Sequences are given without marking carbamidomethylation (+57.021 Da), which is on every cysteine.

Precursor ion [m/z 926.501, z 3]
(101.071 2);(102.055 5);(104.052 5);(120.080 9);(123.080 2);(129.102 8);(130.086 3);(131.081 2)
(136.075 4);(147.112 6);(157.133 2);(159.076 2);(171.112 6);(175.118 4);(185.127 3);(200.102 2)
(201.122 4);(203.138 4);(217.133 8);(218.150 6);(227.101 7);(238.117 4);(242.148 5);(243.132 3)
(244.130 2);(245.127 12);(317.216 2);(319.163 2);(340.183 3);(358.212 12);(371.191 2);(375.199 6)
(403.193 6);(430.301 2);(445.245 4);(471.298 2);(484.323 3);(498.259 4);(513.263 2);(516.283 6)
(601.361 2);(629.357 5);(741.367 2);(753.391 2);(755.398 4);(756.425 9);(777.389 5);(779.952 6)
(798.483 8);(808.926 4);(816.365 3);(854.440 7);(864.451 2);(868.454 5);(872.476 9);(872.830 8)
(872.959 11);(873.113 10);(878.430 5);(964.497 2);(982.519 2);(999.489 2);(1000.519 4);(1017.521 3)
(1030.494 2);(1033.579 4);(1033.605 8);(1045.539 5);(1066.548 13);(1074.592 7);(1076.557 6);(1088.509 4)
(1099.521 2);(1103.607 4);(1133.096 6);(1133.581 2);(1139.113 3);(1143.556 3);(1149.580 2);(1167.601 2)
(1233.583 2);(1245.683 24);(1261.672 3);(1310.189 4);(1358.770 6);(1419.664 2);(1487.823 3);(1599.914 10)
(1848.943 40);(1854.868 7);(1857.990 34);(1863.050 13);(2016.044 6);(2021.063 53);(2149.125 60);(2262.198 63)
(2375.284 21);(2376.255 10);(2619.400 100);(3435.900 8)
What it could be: {"ASPFLLQYIQEEIPDYRNAVIVAK": 0.99}
Mods: none
Calculated monoisotopic mass: 2776.4800 Da
Cleavages seen: 17 of 23
Neutral mass: 2776.481 Da
Order not shown by the fragments: A1-S2, P14-D15, Y16-V20
Annotation: 2619.400 = y22; 2262.198 = y19; 2149.125 = y18; 2021.063 = y17; 1857.990 = y16; 1245.683 = y11; 2375.284 = y20; 1066.548 = y18-17^2; 245.127 = int. PF; 358.212 = int. PFL; 872.959 = y15^2; 120.080 = F immonium; 129.102 = y1-18; 217.133 = int. PF-28; 1033.605 = y9; 147.112 = y1; 218.150 = y2; 403.193 = b4; 516.283 = b5; 171.112 = int. AV; 1358.770 = y12; 375.199 = a4; 629.357 = b6; 242.148 = int. LQ; 102.055 = E immonium; 445.245 = int. SPFL; 136.075 = Y immonium; 1033.579 = b9; 238.117 = b3-18; 1310.189 = y22^2; 498.259 = b5-18; 808.926 = y14^2; 201.122 = y2-17; 130.086 = y1-17; 243.132 = int. EI; 1487.823 = y13; 340.183 = int. EIP; 1261.672 = y21^2; 101.071 = Q immonium; 131.081 = a2; 864.451 = y15-17^2; 371.191 = int. IQE; 317.216 = y3; 159.076 = b2; 430.301 = y4

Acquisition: The study covers Homo sapiens and Mus musculus. Recorded for this sample: method: HCD, Orbitrap MS/MS peak list (MaxQuant). The digest was prepared with trypsin. The peak lists were processed by MaxQuant, which moves fragments of known charge to their 1+ m/z.